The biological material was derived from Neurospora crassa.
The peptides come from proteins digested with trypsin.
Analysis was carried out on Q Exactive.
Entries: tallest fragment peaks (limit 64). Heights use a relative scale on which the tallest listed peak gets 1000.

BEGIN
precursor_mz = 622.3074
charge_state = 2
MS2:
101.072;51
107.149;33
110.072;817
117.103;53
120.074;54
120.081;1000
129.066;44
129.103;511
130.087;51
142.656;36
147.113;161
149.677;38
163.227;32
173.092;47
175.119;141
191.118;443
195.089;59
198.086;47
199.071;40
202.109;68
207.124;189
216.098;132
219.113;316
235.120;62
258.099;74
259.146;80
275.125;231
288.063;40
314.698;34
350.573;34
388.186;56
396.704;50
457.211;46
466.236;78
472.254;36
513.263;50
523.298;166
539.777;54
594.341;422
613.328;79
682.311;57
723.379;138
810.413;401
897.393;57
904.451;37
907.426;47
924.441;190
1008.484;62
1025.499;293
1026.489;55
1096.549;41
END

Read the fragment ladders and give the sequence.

Precursor: m/z 622.3074; charge: 2+; neutral mass: 1242.600 Da.

y-ion ladder, read starting at the C-terminus, from H2O plus a proton (19.018):
y1 147.113: +128.095 = K
y ion 523.298: +376.185 = a stretch of undetermined residues
y ion 594.341: +71.043 = A
y ion 723.379: +129.038 = E
y ion 810.413: +87.034 = S
y ion 924.441: +114.028 = N
y ion 1025.499: +101.058 = T
y ion 1096.549: +71.050 = A
Subtract the last y ion from the whole peptide (MH+): 147.06 = F

Reading, N- to C-terminus: FATNSEA<376.185>K (unresolved stretches are given as masses).

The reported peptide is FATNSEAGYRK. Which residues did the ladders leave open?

376.185 = GYR (calculated 376.186)
Whole peptide: calculated 1242.599 Da, measured 1242.600.

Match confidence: 0.99
Annotation:
  101.072 int. AG-CO
  120.081 immonium F
  129.066 int. AG
  129.103 y1-H2O
  130.087 y1-NH3
  147.113 y1
  173.092 int. AT
  191.118 a2
  198.086 int. TN-H2O
  216.098 int. TN
  219.113 b2
  396.704 y7-H2O++
  513.263 y9++
  523.298 y4
  539.777 y10-H2O++
  594.341 y5
  723.379 y6
  810.413 y7
  907.426 y8-NH3
  924.441 y8
  1008.484 y9-NH3
  1025.499 y9
  1096.549 y10